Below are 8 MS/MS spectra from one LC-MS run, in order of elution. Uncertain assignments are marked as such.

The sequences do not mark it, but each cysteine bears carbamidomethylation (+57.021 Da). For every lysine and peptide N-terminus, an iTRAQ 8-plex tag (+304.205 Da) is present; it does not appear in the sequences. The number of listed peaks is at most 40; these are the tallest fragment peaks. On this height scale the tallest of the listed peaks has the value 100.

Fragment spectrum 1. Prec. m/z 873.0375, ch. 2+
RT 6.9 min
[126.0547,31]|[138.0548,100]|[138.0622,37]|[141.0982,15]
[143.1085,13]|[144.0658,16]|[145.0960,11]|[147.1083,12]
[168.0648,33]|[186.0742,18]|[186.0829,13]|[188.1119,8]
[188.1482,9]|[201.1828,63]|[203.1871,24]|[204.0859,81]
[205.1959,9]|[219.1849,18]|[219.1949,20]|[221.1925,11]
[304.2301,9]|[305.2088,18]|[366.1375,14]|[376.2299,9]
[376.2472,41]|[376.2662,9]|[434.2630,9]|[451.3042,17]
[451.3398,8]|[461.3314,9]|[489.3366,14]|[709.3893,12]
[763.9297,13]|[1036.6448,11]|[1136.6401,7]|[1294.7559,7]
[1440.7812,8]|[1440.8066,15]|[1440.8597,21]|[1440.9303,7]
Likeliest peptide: ALKDEEK
Confidence: very low
Annotation:
[126.0547,31] "unassigned"|[138.0548,100] "unassigned"|[138.0622,37] "unassigned"|[141.0982,15] "unassigned"
[143.1085,13] "unassigned"|[144.0658,16] "unassigned"|[145.0960,11] "unassigned"|[147.1083,12] "unassigned"
[168.0648,33] "unassigned"|[186.0742,18] "unassigned"|[186.0829,13] "unassigned"|[188.1119,8] "unassigned"
[188.1482,9] "unassigned"|[201.1828,63] "unassigned"|[203.1871,24] "unassigned"|[204.0859,81] "unassigned"
[205.1959,9] "unassigned"|[219.1849,18] "unassigned"|[219.1949,20] "unassigned"|[221.1925,11] "unassigned"
[304.2301,9] "unassigned"|[305.2088,18] "cleaved tag"|[366.1375,14] "unassigned"|[376.2299,9] "unassigned"
[376.2472,41] "b1"|[376.2662,9] "unassigned"|[434.2630,9] "unassigned"|[451.3042,17] "unassigned"
[451.3398,8] "unassigned"|[461.3314,9] "a2"|[489.3366,14] "b2"|[709.3893,12] "y3"
[763.9297,13] "unassigned"|[1036.6448,11] "b4"|[1136.6401,7] "unassigned"|[1294.7559,7] "b6"
[1440.7812,8] "unassigned"|[1440.8066,15] "unassigned"|[1440.8597,21] "unassigned"|[1440.9303,7] "unassigned"

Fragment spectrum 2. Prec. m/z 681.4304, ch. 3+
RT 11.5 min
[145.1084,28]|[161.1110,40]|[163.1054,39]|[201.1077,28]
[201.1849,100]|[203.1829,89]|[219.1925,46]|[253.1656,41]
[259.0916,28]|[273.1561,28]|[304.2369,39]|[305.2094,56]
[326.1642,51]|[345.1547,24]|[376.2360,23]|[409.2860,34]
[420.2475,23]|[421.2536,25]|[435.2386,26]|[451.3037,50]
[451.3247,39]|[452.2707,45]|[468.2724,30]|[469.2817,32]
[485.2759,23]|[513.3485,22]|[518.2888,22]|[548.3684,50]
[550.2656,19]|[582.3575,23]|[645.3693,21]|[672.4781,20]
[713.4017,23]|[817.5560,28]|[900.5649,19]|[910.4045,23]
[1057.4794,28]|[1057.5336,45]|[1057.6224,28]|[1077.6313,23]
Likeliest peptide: YKPLDLRPK
Confidence: moderate
Annotation:
[145.1084,28] "unassigned"|[161.1110,40] "unassigned"|[163.1054,39] "unassigned"|[201.1077,28] "unassigned"
[201.1849,100] "unassigned"|[203.1829,89] "unassigned"|[219.1925,46] "unassigned"|[253.1656,41] "unassigned"
[259.0916,28] "unassigned"|[273.1561,28] "unassigned"|[304.2369,39] "unassigned"|[305.2094,56] "cleaved tag"
[326.1642,51] "unassigned"|[345.1547,24] "unassigned"|[376.2360,23] "unassigned"|[409.2860,34] "y4 2+"
[420.2475,23] "unassigned"|[421.2536,25] "unassigned"|[435.2386,26] "unassigned"|[451.3037,50] "unassigned"
[451.3247,39] "y1"|[452.2707,45] "unassigned"|[468.2724,30] "b1"|[469.2817,32] "unassigned"
[485.2759,23] "unassigned"|[513.3485,22] "unassigned"|[518.2888,22] "unassigned"|[548.3684,50] "y2"
[550.2656,19] "unassigned"|[582.3575,23] "unassigned"|[645.3693,21] "unassigned"|[672.4781,20] "unassigned"
[713.4017,23] "unassigned"|[817.5560,28] "y4"|[900.5649,19] "b2"|[910.4045,23] "unassigned"
[1057.4794,28] "unassigned"|[1057.5336,45] "unassigned"|[1057.6224,28] "unassigned"|[1077.6313,23] "unassigned"

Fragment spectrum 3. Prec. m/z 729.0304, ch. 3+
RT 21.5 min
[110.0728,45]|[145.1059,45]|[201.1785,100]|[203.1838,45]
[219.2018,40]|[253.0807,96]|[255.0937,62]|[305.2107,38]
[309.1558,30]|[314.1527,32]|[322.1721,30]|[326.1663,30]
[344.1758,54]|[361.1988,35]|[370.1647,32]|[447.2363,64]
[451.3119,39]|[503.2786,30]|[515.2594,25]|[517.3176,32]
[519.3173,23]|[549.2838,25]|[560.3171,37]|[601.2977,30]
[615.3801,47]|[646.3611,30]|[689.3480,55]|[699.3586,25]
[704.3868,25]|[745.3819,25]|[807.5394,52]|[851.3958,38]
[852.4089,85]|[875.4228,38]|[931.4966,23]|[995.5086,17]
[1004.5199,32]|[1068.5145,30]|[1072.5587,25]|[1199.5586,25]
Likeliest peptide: unassigned

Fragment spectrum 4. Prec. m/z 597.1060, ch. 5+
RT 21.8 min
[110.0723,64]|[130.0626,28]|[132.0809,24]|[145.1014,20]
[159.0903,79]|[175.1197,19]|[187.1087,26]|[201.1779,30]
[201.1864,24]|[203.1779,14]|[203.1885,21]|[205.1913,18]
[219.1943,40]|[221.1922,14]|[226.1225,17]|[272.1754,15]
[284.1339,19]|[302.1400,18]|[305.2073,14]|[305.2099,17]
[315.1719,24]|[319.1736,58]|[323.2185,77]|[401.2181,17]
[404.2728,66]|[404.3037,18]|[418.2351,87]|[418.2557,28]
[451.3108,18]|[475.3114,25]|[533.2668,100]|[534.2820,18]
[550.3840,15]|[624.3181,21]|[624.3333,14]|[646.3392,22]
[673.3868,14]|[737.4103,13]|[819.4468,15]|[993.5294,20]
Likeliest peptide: YYRTTNISHSYCEHMAIVK
Confidence: low
Other candidates: CKQNGSAQSCQELFRQQFR picked at isotope +1 [very low]
Different peptides fit this precursor.
Annotation (first sequence):
[110.0723,64] "imm(H)"|[130.0626,28] "unassigned"|[132.0809,24] "unassigned"|[145.1014,20] "unassigned"
[159.0903,79] "unassigned"|[175.1197,19] "unassigned"|[187.1087,26] "unassigned"|[201.1779,30] "unassigned"
[201.1864,24] "unassigned"|[203.1779,14] "unassigned"|[203.1885,21] "unassigned"|[205.1913,18] "unassigned"
[219.1943,40] "unassigned"|[221.1922,14] "unassigned"|[226.1225,17] "unassigned"|[272.1754,15] "unassigned"
[284.1339,19] "unassigned"|[302.1400,18] "unassigned"|[305.2073,14] "unassigned"|[305.2099,17] "cleaved tag"
[315.1719,24] "unassigned"|[319.1736,58] "unassigned"|[323.2185,77] "unassigned"|[401.2181,17] "unassigned"
[404.2728,66] "unassigned"|[404.3037,18] "unassigned"|[418.2351,87] "unassigned"|[418.2557,28] "unassigned"
[451.3108,18] "y1"|[475.3114,25] "unassigned"|[533.2668,100] "unassigned"|[534.2820,18] "unassigned"
[550.3840,15] "y2"|[624.3181,21] "unassigned"|[624.3333,14] "unassigned"|[646.3392,22] "y8 2+"
[673.3868,14] "unassigned"|[737.4103,13] "unassigned"|[819.4468,15] "unassigned"|[993.5294,20] "unassigned"

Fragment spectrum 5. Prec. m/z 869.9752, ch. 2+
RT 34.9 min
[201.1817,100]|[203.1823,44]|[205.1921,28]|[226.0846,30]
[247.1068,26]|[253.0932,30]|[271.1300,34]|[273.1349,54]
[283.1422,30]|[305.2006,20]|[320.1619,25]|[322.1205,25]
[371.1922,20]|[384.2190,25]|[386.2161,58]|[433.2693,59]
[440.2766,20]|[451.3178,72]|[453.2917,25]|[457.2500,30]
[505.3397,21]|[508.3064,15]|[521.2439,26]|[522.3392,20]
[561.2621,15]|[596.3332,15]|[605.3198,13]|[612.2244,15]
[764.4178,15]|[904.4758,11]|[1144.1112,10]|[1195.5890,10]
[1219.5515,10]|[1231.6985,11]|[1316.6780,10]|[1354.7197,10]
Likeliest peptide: unidentified

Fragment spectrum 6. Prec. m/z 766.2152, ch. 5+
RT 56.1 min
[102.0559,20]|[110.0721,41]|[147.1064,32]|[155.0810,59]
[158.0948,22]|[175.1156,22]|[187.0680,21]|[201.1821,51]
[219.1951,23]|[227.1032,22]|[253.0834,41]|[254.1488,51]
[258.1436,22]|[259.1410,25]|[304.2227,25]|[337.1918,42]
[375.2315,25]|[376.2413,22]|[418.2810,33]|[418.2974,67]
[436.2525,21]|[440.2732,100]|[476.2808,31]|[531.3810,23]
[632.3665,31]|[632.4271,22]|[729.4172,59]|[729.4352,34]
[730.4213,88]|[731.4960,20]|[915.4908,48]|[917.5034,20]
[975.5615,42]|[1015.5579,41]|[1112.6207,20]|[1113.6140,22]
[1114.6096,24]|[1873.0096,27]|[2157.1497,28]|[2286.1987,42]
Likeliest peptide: IAVSLLCALPSPFCRSWMISGTEWAGSLGLSR
Confidence: very low
Other candidates: PTEGHPQLLGVHEGKSLSYLLDTAESRAGR [very low]
Different peptides fit this precursor.
Annotation (first sequence):
[102.0559,20] "imm(E)"|[110.0721,41] "unassigned"|[147.1064,32] "unassigned"|[155.0810,59] "unassigned"
[158.0948,22] "y1-NH3"|[175.1156,22] "y1"|[187.0680,21] "unassigned"|[201.1821,51] "unassigned"
[219.1951,23] "unassigned"|[227.1032,22] "unassigned"|[253.0834,41] "unassigned"|[254.1488,51] "unassigned"
[258.1436,22] "unassigned"|[259.1410,25] "unassigned"|[304.2227,25] "unassigned"|[337.1918,42] "unassigned"
[375.2315,25] "y3"|[376.2413,22] "unassigned"|[418.2810,33] "unassigned"|[418.2974,67] "b1"
[436.2525,21] "unassigned"|[440.2732,100] "unassigned"|[476.2808,31] "unassigned"|[531.3810,23] "unassigned"
[632.3665,31] "y6"|[632.4271,22] "unassigned"|[729.4172,59] "unassigned"|[729.4352,34] "unassigned"
[730.4213,88] "unassigned"|[731.4960,20] "unassigned"|[915.4908,48] "unassigned"|[917.5034,20] "unassigned"
[975.5615,42] "unassigned"|[1015.5579,41] "unassigned"|[1112.6207,20] "unassigned"|[1113.6140,22] "unassigned"
[1114.6096,24] "unassigned"|[1873.0096,27] "unassigned"|[2157.1497,28] "unassigned"|[2286.1987,42] "unassigned"

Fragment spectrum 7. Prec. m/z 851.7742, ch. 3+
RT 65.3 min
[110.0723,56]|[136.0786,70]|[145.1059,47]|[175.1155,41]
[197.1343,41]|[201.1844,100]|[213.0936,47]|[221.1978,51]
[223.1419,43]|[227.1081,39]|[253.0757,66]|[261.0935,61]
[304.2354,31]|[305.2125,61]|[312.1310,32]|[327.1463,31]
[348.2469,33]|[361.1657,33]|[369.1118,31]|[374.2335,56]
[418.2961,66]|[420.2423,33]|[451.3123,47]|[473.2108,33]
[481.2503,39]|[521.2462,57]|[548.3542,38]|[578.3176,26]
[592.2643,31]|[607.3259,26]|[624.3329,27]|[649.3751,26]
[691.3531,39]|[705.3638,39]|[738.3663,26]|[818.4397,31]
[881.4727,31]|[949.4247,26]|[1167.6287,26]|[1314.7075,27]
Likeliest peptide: unassigned

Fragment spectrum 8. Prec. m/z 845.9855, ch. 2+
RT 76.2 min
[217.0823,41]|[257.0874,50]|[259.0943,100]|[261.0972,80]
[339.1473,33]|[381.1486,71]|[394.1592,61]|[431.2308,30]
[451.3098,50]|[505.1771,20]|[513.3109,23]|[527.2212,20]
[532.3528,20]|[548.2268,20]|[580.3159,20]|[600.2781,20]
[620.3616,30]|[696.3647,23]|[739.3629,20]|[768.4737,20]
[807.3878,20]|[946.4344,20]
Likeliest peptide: no peptide assigned

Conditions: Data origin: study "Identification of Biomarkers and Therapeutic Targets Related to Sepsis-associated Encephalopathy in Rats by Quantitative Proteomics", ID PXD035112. The analysed material came from Rattus norvegicus. Sample conditions: strain: Sprague-Dawley; material: whole brain tissue; time: 24 h after surgery; mixed groups: cecal ligation and puncture sepsis and sham surgery. Proteolytic enzyme: trypsin. The experiment used TripleTOF 5600 as its mass spectrometer.